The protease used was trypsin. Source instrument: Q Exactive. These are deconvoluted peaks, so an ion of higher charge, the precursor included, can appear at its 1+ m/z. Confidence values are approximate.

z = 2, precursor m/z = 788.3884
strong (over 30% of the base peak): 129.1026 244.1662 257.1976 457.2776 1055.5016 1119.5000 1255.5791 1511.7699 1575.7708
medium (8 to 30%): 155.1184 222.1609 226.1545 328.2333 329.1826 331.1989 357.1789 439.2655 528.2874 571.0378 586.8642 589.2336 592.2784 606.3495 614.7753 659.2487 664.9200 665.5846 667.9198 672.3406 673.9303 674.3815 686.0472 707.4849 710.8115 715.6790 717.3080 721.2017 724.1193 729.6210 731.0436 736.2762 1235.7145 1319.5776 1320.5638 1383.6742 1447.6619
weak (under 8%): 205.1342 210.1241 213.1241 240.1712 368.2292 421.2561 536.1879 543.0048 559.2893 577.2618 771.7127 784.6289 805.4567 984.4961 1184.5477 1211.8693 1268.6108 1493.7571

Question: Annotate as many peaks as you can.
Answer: 1575.77 -> p; 129.10 -> y1-H2O; 1055.50 -> y10-CH4SO; 1119.50 -> y10; 244.17 -> y2; 457.28 -> b4; 1255.58 -> y12-CH4SO; 257.20 -> b2; 1319.58 -> y12; 592.28 -> y5; 1383.67 -> y13-CH4SO; 439.27 -> b4-H2O; 226.15 -> y2-H2O; 614.78 -> b11-NH3^2; 1447.66 -> y13; 329.18 -> internal KAE; 328.23 -> b3; 331.20 -> y3; 1184.55 -> y11-CH4SO; 240.17 -> b2-NH3; 984.50 -> b9; 1268.61 -> b12-CH4SO

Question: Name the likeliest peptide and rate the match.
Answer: KKAEPSEVDM(ox)NSPK (confidence 99%)

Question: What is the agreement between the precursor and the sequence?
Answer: Calculation gives m/z 788.3878, hence an error of +0.8 ppm.

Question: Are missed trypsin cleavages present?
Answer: 2 missed: after K1 and K2.

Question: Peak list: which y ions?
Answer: y2, y3, y5, y10, y12 and y13.

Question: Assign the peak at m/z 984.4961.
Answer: m/z 984.4961: b9, the first 9 residues (KKAEPSEVD), charge 1+.